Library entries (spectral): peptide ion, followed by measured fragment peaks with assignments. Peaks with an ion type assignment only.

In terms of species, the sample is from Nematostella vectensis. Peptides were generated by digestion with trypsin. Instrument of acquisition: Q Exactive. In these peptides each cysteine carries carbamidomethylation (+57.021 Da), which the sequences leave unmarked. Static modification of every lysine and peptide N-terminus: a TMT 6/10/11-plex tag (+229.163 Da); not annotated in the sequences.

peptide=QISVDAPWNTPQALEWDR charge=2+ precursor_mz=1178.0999
112.087|3 = imm. R-NH3
158.092|4 = y1-NH3
175.118|59 = y1
226.118|7 = internal PQ
230.169|67 = tag ion
284.138|3 = internal PW
290.144|4 = y2
297.154|8 = internal PQA
330.232|31 = a1
358.227|94 = b1
398.181|4 = internal PWN
443.316|16 = a2
459.197|3 = y3-NH3
471.311|42 = b2
476.223|14 = y3
499.227|3 = internal PWNT
530.349|4 = a3
539.281|4 = internal PQALE
540.333|7 = b3-H2O
558.343|43 = b3
605.266|7 = y4
629.415|7 = a4
639.400|7 = b4-H2O
657.411|14 = b4
718.347|4 = y5
755.414|4 = b5-NH3
772.437|100 = b5
789.387|5 = y6
815.479|5 = a6
843.474|38 = b6
940.529|3 = b7
1014.497|21 = y8
1115.544|5 = y9
1126.609|4 = b8
1229.586|4 = y10
1240.651|5 = b9
1341.693|6 = b10
1512.717|20 = y12
1566.739|6 = y13-NH3
1583.756|25 = y13
1698.772|6 = y14
1884.885|5 = y16
Match confidence: secure

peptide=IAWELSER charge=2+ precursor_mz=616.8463
102.055|12 = imm. E
112.087|11 = imm. R-NH3
158.092|15 = y1-NH3
175.118|86 = y1
230.169|100 = tag ion
287.134|7 = y2-NH3
304.160|5 = y2
315.258|26 = a1
343.253|29 = b1
374.166|10 = y3-NH3
387.165|9 = internal AWE
414.290|23 = b2
487.250|4 = y4-NH3
504.276|24 = y4
600.369|22 = b3
607.838|9 = precursor-H2O^2
633.320|7 = y5
701.414|10 = a4
729.410|59 = b4
814.500|5 = a5
819.396|13 = y6
842.494|19 = b5
890.433|42 = y7
911.515|8 = b6-H2O
929.526|10 = b6
1058.566|7 = b7
Match confidence: secure